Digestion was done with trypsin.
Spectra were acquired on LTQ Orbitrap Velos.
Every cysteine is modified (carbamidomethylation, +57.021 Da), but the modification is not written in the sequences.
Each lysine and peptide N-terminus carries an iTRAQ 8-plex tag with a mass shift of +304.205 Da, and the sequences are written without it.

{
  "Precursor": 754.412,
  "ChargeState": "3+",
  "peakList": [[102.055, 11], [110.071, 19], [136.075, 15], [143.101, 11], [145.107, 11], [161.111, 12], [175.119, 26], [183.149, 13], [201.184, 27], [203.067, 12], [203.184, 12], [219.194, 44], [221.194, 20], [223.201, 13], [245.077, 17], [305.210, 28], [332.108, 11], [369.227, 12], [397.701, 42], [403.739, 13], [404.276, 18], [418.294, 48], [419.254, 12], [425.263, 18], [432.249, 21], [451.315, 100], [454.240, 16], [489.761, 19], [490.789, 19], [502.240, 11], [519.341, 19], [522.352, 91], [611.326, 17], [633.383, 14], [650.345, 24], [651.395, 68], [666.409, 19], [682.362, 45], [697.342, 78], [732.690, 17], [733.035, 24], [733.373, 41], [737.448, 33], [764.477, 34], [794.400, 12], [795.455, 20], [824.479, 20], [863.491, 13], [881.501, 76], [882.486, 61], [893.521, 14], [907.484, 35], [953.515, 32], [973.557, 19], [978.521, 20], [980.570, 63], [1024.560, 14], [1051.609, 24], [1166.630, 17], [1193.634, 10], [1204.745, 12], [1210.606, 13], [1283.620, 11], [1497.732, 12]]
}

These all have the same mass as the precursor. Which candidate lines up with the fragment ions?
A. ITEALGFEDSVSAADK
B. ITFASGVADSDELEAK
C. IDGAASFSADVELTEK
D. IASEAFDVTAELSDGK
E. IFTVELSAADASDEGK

Option B. The b and y ion matches total 4 for A, 16 for B, 2 for C, 2 for D and 3 for E.

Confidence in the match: 99%
Marked peaks:
imm(E): 102.055
int DS: 203.067
int DE: 245.077
tag ion: 305.210
int SDE: 332.108
b1: 418.294
y1: 451.315
b2: 519.341
y2: 522.352
y3-H2O: 633.383
y3: 651.395
b3: 666.409
b4: 737.448
y4: 764.477
b5: 824.479
b6-H2O: 863.491
b6: 881.501
y5: 893.521
b7: 980.570
b8: 1051.609
b9: 1166.630
y8: 1210.606
b12: 1497.732